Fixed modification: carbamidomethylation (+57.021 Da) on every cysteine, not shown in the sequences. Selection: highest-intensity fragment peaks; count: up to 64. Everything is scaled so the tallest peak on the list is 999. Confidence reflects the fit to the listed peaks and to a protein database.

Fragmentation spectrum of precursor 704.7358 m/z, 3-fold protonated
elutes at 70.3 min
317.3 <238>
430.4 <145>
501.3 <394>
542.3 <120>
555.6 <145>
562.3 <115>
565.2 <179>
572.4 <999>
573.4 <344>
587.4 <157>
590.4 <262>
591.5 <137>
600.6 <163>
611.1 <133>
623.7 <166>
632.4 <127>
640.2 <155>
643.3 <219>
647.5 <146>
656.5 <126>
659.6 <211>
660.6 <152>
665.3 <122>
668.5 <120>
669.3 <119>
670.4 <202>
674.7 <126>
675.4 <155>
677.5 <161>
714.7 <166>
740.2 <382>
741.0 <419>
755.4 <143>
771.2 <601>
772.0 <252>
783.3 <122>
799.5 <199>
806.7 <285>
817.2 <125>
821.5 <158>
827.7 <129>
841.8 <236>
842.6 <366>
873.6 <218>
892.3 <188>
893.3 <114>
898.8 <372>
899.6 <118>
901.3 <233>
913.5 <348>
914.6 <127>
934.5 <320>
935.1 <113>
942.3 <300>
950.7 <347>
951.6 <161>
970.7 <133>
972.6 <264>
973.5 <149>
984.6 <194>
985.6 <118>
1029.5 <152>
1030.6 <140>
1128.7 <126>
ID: IVVFGAGSAAVGVANNIAALAAR
How sure: confident, 99%
Mods: none
Mass error: +0.2 ppm
Share of listed intensity explained: 51%
Precursor neutral mass: 2111.186 Da
Ions assigned:
m/z 317.3: y3+
m/z 430.4: y4+
m/z 501.3: y5+
m/z 542.3: y11++
m/z 572.4: y6+
m/z 573.4: y6+ M+1
m/z 587.4: b6+
m/z 600.6: b14++
m/z 668.5: y7-NH3+
m/z 714.7: b16++
m/z 771.2: b17++
m/z 799.5: y8+
m/z 806.7: b18++
m/z 827.7: y19++
m/z 873.6: b10+
m/z 898.8: b20++
m/z 901.3: y20++
m/z 913.5: y9+
m/z 914.6: y9+ M+1
m/z 934.5: b21++
m/z 950.7: y21++
m/z 972.6: b11+
m/z 973.5: b11+ M+1
m/z 984.6: y10+
m/z 985.6: y10+ M+1
m/z 1029.5: b12+
m/z 1128.7: b13+

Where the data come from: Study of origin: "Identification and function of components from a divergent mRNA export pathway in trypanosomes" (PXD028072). Source species: Trypanosoma cruzi Dm28c. Sample conditions: strain: Dm28c; genotype: wild type. The digest was prepared with trypsin. The data come from LTQ Orbitrap XL ETD. Expect fragment mass errors of up to 0.5 m/z.